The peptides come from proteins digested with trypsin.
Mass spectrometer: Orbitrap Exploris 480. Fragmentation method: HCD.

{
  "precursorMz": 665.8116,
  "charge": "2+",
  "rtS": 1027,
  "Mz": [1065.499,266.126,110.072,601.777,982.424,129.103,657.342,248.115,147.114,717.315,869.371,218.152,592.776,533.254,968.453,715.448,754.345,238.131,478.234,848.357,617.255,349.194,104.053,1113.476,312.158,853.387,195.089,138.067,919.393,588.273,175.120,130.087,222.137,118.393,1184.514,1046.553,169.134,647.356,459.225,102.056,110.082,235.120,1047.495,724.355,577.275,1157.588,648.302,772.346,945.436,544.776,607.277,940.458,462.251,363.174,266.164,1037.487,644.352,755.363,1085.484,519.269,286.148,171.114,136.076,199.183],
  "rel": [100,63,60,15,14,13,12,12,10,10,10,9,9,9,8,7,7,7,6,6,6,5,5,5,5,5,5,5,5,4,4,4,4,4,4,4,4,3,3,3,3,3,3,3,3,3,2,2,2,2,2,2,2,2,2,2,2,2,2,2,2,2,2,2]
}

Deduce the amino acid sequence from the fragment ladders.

The neutral mass is 1329.609 Da for the 2+ precursor at m/z 665.8116.

The y series is read from the C-terminus and starts from water plus a proton (19.018):
y1 147.114: +128.096 = K
y2 218.152: +71.038 = A
y3 349.194: +131.042 = M
y4 478.234: +129.040 = E
y5 607.277: +129.043 = E
y6 754.345: +147.068 = F
y7 869.371: +115.026 = D
y8 968.453: +99.082 = V
y9 1065.499: +97.046 = P
Difference between MH+ and the last y ion: 265.12 = a gap (could be H + Q, in either order)

We read the b series from the N-terminus, starting from a proton (1.007):
b 266.126: +265.119 = a gap (could be H + Q, in either order)
b 363.174: +97.048 = P
b 462.251: +99.077 = V
b 577.275: +115.024 = D
b 724.355: +147.080 = F
b 853.387: +129.032 = E
b 982.424: +129.037 = E
b 1113.476: +131.052 = M
b 1184.514: +71.038 = A
From: last b ion; to: whole peptide (MH+ - H2O); difference: 128.09 = K

So far the sequence reads (265.119 Da)PVDFEEMAK, with masses in place of the unread parts.

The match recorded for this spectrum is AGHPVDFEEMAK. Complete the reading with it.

265.119: AGH, 265.117 by calculation
Its calculated mass is 1329.602 Da, and the precursor gives 1329.609.

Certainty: firm, 99%
Fragment matches: 102.056 [Imm-E], 104.053 [Imm-M], 110.072 [Imm-H], 129.103 [y1-H2O+], 130.087 [y1-NH3+], 147.114 [y1+], 195.089 [GH internal], 218.152 [y2+], 235.120 [HP internal], 238.131 [a3+], 248.115 [b3-H2O+], 266.126 [b3+], 312.158 [PVD internal], 349.194 [y3+], 363.174 [b4+], 459.225 [PVDF internal], 462.251 [b5+], 478.234 [y4+], 533.254 [y9++], 577.275 [b6+], 588.273 [PVDFE internal], 592.776 [y10-H2O++], 601.777 [y10++], 607.277 [y5+], 717.315 [PVDFEE internal], 724.355 [b7+], 754.345 [y6+], 853.387 [b8+], 869.371 [y7+], 968.453 [y8+], 982.424 [b9+], 1047.495 [y9-H2O+], 1065.499 [y9+], 1085.484 [a10+], 1113.476 [b10+], 1184.514 [b11+]